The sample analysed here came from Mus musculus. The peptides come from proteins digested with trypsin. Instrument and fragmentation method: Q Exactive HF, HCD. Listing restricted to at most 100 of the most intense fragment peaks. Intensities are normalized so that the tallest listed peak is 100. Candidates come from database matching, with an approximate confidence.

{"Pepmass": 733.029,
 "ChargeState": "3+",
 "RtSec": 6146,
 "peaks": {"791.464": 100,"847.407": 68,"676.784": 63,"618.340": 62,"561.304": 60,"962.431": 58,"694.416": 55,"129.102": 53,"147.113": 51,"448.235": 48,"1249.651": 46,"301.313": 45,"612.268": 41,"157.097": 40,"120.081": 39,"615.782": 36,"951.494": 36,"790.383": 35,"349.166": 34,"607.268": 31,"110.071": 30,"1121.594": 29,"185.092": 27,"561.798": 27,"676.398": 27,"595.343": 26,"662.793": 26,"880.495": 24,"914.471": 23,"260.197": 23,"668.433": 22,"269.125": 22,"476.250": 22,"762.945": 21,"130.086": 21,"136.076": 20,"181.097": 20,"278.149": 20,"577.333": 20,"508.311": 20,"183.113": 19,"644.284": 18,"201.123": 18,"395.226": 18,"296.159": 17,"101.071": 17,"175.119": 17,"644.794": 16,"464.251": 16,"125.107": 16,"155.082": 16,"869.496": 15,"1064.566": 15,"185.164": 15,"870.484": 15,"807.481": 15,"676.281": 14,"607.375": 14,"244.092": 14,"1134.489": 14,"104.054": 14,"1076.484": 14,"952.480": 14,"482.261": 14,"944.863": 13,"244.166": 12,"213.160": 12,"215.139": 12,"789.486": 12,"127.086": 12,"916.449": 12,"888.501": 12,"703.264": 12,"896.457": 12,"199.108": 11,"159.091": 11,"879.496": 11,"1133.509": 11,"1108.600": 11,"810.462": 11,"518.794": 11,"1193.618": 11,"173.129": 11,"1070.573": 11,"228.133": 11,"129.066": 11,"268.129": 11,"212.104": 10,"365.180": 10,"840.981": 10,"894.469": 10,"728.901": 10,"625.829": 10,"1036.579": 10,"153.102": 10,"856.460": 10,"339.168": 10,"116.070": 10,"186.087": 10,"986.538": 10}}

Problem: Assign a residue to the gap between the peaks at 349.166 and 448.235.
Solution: The distance between the peaks is 99.069, which fits the residue mass of valine (V), 99.068.

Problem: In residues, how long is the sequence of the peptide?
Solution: Length: 23 residues.

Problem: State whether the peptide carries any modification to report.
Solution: Yes. Reportable: deamidation on N14.

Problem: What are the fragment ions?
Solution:
157.097: a2
175.119: y1
185.092: b2
212.104: internal GPG
269.125: internal PGN
278.149: internal PPT-H2O
296.159: internal PPT
349.166: y3
365.180: b4-H2O
395.226: internal PPTV
448.235: y4
464.251: b5-H2O
482.261: b5
508.311: internal PPTVL
577.333: b6-H2O
595.343: b6
607.268: y13-NH3++
615.782: y13++
618.340: y6
644.284: y14++
676.398: b7-H2O
694.416: b7
789.486: b8-H2O
790.383: y8
847.407: y9
962.431: y10
1064.566: b11
1076.484: y11
1121.594: b12
1133.509: y12

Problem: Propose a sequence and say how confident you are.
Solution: SPPTVLVICGPGNN[Deamidated]GGDGLVCAR
Confidence: 98%

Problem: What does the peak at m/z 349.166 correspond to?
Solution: You are looking at y3 at m/z 349.166, which corresponds to the last 3 residues (CAR), charge 1+.

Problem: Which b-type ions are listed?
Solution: b2, b5, b6, b7, b11 and b12.